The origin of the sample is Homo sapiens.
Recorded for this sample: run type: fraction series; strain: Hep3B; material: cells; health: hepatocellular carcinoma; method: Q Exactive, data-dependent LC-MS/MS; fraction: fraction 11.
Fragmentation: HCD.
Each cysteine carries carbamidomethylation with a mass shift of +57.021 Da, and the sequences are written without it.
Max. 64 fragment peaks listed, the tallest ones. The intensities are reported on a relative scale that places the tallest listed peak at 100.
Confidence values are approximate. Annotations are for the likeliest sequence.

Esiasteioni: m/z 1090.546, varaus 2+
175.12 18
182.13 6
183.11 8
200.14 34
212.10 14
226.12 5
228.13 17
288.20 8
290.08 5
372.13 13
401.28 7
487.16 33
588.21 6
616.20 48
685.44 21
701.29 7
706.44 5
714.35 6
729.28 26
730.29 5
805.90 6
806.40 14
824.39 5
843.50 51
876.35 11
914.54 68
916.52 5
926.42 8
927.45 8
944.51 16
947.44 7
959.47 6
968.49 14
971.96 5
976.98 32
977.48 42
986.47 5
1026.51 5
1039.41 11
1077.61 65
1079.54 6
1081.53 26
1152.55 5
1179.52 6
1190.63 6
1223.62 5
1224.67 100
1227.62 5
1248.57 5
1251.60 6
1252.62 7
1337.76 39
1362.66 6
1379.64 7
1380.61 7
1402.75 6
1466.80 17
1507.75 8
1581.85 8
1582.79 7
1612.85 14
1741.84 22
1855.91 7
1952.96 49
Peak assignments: 175.12: y1, 288.20: y2, 401.28: y3, 685.44: y6, 843.50: y8, 914.54: y9, 1077.61: y10, 1224.67: y11, 1337.76: y12, 1466.80: y13, 1581.85: y14, 1741.84: y15, 1855.91: y16, 1952.96: y17, 976.98: y17^2+, 1026.51: y18^2+, 228.13: b2, 968.49: y17-NH3^2+, 200.14: a2, 1081.53: p-H2O^2+, 212.10: internal PN, 372.13: internal PNC, 487.16: internal PNCD, 616.20: internal PNCDE, 977.48: y17^2+ 13C
Top candidate: QVPNCDEIFYAGTGNLLLR
ID confidence: 0.99
Also possible: none close
Elemental formula: C96H150N26O30S; Calculated monoisotopic mass: 2179.0732 Da; Protein: Coatomer subunit alpha (COPA, P53621); Location: 449-467; Organism: Homo sapiens; Order not shown by the fragments: G12-T13, G14-L16